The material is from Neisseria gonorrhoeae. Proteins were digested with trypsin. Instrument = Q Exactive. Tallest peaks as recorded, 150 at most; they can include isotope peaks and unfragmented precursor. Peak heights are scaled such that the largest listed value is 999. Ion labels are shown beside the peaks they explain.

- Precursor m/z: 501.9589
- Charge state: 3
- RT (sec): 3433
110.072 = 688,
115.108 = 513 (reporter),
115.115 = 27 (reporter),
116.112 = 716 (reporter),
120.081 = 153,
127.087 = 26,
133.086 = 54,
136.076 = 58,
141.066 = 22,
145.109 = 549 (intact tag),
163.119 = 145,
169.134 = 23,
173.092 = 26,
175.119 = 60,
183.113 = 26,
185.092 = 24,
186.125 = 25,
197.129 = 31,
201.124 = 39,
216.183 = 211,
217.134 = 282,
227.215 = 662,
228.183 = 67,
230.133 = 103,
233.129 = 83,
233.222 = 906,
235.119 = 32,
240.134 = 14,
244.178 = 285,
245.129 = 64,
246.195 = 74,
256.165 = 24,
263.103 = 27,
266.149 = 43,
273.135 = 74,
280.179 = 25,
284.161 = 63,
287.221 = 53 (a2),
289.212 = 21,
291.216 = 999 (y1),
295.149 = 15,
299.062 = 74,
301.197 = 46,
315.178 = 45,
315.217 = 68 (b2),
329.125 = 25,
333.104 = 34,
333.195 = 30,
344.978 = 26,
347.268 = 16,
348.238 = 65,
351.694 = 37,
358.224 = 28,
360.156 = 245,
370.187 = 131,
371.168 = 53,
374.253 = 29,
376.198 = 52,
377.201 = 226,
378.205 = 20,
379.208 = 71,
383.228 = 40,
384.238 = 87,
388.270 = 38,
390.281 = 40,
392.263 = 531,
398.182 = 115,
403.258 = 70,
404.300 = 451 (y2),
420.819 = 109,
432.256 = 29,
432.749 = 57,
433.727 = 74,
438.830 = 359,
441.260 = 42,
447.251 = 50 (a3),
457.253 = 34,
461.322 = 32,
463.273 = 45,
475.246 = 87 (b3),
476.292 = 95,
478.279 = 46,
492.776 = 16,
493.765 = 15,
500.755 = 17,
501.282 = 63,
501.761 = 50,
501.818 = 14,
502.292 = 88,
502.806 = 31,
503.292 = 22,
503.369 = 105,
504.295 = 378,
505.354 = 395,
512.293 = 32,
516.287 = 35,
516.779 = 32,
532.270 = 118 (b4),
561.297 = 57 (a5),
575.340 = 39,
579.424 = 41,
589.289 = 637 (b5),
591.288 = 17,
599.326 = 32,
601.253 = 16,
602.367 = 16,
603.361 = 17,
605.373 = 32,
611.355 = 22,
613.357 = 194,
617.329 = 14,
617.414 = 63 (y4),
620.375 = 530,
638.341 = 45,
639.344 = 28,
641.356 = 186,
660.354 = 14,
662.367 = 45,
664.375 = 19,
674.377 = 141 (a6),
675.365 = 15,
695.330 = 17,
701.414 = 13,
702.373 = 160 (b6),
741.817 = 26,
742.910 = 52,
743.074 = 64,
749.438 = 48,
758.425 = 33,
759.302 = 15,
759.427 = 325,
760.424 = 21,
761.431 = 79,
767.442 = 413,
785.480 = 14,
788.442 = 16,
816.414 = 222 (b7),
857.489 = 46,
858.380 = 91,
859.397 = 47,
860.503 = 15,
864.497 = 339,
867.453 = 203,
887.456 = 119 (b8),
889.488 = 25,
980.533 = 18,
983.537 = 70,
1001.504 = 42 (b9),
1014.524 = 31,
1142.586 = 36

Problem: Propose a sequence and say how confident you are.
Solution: [+144.1021]-GLC[+57.0215]GGLNANVLK[+144.1021]
Reliability: confident

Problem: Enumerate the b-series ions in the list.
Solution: b2, b3, b4, b5, b6, b7, b8 and b9.

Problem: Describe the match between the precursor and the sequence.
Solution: Computed m/z 501.9567, giving +4.4 ppm error.

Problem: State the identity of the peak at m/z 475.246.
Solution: The annotation at m/z 475.246 is b3, which stands for the first 3 residues (GLC), charge 1+.